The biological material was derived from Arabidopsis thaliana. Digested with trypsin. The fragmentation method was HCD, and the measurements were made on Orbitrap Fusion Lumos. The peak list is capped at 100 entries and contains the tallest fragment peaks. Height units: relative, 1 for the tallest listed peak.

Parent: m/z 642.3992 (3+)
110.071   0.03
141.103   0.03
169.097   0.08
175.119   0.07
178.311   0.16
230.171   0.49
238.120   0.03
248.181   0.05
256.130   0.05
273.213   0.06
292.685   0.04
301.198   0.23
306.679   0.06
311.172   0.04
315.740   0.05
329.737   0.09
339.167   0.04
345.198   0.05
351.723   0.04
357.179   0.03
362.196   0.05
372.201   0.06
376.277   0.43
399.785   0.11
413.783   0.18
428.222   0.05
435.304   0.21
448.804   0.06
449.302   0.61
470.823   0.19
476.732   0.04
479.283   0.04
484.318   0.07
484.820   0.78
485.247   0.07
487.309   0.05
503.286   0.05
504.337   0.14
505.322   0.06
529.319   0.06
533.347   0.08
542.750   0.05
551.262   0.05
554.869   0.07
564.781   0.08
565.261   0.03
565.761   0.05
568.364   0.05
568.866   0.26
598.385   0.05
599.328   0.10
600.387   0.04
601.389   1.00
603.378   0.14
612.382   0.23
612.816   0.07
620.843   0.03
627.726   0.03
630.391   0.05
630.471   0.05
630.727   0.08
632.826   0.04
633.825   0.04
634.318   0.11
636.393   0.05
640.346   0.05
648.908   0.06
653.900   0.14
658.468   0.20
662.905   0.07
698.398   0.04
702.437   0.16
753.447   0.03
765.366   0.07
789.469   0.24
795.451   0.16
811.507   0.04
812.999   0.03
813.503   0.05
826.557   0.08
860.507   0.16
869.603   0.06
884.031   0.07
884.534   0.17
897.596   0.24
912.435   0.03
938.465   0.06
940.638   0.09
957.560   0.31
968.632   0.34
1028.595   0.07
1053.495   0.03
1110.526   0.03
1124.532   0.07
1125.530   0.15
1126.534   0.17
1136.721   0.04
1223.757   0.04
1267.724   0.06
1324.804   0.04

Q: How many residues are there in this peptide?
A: Its length is 13 residues.

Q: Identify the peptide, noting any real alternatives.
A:
1) (+229.16)-AK(+229.16)PAAAPASTPQK(+229.16) (0.99)

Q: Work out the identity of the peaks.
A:
ion	m/z
PA-CO internal	141.103
PA internal	169.097
cleaved tag	230.171
PAS-H2O internal	238.120
PAS internal	256.130
a1	273.213
y3-NH3++	292.685
y3++	301.198
PAAA internal	311.172
b2++	329.737
y4++	351.723
PAST internal	357.179
y1	376.277
b4++	413.783
b5++	449.302
y7++	479.283
b6++	484.820
y2-NH3	487.309
y2	504.337
b7++	533.347
b8++	568.866
y3	601.389
b9-H2O++	603.378
b9++	612.382
a2	630.471
prec-H2O+++	636.393
b10-H2O++	653.900
b2	658.468
b10++	662.905
y4	702.437
y5	789.469
y12++	812.999
y12++ isotope	813.503
b4	826.557
y6	860.507
a5	869.603
b5	897.596
a6	940.638
y7	957.560
b6	968.632
y8	1028.595
b8	1136.721
b9	1223.757
y11	1267.724
b10	1324.804

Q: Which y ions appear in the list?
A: y1, y2, y3, y4, y5, y6, y7, y8, y11 and y12.